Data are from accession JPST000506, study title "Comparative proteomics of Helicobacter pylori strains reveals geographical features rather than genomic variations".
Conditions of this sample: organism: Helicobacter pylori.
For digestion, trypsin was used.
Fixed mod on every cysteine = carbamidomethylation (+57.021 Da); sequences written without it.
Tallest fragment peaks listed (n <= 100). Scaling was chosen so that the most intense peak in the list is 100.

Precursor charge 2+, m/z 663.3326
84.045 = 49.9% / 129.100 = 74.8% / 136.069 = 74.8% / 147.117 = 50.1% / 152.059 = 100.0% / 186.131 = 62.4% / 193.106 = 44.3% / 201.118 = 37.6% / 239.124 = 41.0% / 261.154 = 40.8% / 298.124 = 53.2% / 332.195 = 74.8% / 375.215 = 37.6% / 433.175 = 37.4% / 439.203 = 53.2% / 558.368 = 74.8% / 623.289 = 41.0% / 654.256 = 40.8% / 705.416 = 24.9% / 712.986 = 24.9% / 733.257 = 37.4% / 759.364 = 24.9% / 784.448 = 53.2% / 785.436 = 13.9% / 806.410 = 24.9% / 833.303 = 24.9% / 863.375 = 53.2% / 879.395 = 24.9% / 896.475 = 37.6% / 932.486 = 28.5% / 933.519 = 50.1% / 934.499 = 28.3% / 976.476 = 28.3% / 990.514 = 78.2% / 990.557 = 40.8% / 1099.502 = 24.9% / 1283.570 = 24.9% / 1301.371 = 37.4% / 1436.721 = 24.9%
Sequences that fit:
* DGYGNNFLIANK: near certain
Modifications: none
Formula: C59H88N16O19
Calculated monoisotopic mass: 1324.6412 Da
Mass error: +7.1 ppm
Intensity explained: 30%
Organism: Helicobacter pylori
Precursor neutral mass: 1324.651 Da
Residues whose order the peaks leave open: D1-Y3
Fragment annotation:
129.100,y1-H2O+
147.117,y1+
261.154,y2+
332.195,y3+
558.368,y5+
705.416,y6+
863.375,b8-H2O+
933.519,y8+
976.476,b9-H2O+
990.557,y9+